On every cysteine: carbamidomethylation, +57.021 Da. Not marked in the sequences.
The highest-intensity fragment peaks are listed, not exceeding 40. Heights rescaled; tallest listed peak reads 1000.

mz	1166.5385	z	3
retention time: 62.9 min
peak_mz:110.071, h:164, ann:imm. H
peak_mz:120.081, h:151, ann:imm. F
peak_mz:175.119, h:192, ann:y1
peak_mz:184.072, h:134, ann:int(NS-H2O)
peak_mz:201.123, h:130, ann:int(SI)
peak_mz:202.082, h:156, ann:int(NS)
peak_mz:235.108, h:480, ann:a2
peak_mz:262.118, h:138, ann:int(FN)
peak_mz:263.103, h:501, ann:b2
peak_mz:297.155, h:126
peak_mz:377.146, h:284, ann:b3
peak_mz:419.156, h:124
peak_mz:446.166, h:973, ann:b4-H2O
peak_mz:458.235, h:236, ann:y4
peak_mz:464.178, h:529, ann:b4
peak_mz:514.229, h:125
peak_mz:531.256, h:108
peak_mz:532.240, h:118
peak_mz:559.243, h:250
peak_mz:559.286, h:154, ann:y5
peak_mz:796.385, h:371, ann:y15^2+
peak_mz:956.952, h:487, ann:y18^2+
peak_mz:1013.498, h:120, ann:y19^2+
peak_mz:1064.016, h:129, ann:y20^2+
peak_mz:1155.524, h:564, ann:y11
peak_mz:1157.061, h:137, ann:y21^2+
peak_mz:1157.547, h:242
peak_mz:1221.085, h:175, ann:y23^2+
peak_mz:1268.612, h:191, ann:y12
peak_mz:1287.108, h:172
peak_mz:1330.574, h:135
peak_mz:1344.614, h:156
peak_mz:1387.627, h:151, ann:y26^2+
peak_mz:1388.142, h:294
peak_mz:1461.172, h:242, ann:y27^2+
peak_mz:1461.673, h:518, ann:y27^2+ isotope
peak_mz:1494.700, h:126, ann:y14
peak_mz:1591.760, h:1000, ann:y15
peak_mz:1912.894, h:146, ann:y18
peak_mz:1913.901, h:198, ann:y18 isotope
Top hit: DFNSIFSDMGAWTLPSHPPELPGPESETPGER, probability 99%
Monoisotopic mass: 3496.5881 Da; Matched intensity: 83%; Bond coverage: 17 of 31; From protein: HCLS1-associated protein X-1 (HAX1, O00165); Position in protein: 87-118; Taxon: Homo sapiens; Precursor neutral mass: 3496.594 Da

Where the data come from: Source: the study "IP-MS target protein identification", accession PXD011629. The sample: material: SDS-PAGE gel band of immunoprecipitate; treatment: immunoprecipitation with monoclonal antibody; extract: antibody pull-down, in-gel digest. Proteins were digested with trypsin. Acquired with HCD fragmentation.